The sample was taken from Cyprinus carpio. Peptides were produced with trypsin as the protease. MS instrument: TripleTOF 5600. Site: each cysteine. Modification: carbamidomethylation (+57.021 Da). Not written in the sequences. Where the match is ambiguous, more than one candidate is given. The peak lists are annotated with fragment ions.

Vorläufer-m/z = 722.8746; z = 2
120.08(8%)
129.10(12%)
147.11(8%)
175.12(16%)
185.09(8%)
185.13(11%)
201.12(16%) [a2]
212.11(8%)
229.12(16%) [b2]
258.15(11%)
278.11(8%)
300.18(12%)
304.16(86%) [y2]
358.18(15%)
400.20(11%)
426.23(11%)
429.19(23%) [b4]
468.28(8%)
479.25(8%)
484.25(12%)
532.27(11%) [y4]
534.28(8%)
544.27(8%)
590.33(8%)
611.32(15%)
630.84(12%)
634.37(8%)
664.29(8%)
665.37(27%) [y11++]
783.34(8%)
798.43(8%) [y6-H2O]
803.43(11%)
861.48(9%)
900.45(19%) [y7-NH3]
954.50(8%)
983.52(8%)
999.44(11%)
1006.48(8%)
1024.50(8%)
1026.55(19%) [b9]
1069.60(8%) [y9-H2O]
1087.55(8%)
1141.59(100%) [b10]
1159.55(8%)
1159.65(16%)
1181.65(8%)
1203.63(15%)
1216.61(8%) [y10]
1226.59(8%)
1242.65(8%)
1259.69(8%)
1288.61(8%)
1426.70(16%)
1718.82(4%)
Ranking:
* DLEAVTQRLDER - 99%
Molecular formula: C59H101N19O23 | Calculated mass: 1443.7318 Da | Bonds covered: 6 of 11 | Stretches of unproven order: E3-A4, V5-R8, E11-R12